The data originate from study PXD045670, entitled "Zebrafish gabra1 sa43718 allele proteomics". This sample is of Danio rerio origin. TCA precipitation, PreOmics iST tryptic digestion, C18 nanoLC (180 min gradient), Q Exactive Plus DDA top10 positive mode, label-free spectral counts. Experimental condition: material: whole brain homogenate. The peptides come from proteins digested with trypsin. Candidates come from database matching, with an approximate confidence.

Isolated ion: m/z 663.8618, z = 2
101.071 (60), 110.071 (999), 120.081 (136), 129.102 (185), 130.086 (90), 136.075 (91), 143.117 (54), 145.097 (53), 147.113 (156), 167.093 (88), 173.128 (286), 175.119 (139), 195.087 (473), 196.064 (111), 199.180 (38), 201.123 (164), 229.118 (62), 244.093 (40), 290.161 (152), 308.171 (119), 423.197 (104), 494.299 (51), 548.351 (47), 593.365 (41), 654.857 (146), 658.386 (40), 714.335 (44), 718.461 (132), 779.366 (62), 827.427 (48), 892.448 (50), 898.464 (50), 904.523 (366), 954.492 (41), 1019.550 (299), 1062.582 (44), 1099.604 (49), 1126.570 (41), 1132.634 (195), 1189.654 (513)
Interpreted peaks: 175.12 y1 +R; 548.35 y4 +ILF; 718.46 y6 +GI; 904.52 y8 +GE; 1019.55 y9 +D; 1132.63 y10 +I; 1189.65 y11 +G; 195.09 b2 +HG; 308.17 b3 +I; 423.20 b4 +D; 779.37 b8; 892.45 b9 +I; 290.16 b3-H2O; 167.09 a2; 654.86 parent-H2O++; 201.12 int. ID-CO; 229.12 int. ID; 244.09 int. GEG; 110.07 imm. H; 120.08 imm. F
Peptide: HGIDGEGIILFR, probability 99%
Calculated mass: 1325.7092 Da | Precursor mass error: -0.1 ppm | Explained intensity: 73% | Species: Danio rerio | Observed mass: 1325.709 Da